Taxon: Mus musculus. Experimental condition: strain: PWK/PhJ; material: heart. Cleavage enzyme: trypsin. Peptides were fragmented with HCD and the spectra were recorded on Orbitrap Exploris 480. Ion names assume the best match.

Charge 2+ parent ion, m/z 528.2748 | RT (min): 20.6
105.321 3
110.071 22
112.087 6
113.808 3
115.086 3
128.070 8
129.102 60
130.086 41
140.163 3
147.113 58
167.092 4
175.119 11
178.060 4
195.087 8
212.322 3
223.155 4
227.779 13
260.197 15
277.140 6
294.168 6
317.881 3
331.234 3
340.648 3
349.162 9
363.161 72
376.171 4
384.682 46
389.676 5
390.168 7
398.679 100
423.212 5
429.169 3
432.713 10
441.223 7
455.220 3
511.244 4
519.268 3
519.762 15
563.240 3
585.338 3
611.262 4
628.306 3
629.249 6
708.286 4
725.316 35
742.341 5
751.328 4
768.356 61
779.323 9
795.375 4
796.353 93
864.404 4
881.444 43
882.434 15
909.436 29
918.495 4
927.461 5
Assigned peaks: 110.071: immonium H, 112.087: immonium R-NH3, 129.102: y1-H2O, 130.086: y1-NH3, 147.113: y1, 260.197: y2, 277.140: b2-NH3, 294.168: b2, 331.234: y3, 363.161: b6^2, 389.676: b7-H2O^2, 390.168: b7-NH3^2, 398.679: b7^2, 423.212: b3, 455.220: b8^2, 519.268: p-H2O^2, 519.762: p-NH3^2, 708.286: b6-NH3, 725.316: b6, 768.356: a7, 779.323: b7-NH3, 796.353: b7, 881.444: a8, 909.436: b8
Suggested sequence: HREMGNAIK - very strong, 99%
Modifications: none
Elemental formula: C43H74N16O13S
Calculated mass: 1054.5342 Da
Precursor mass error: +0.8 ppm
Matched intensity: 76%
Cleavages seen: 5 of 8
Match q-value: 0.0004
Source protein: Caveolae-associated protein 4 (Cavin4, A2AMM0)
Order not fixed by the main ion series: H1-R2, M4-N6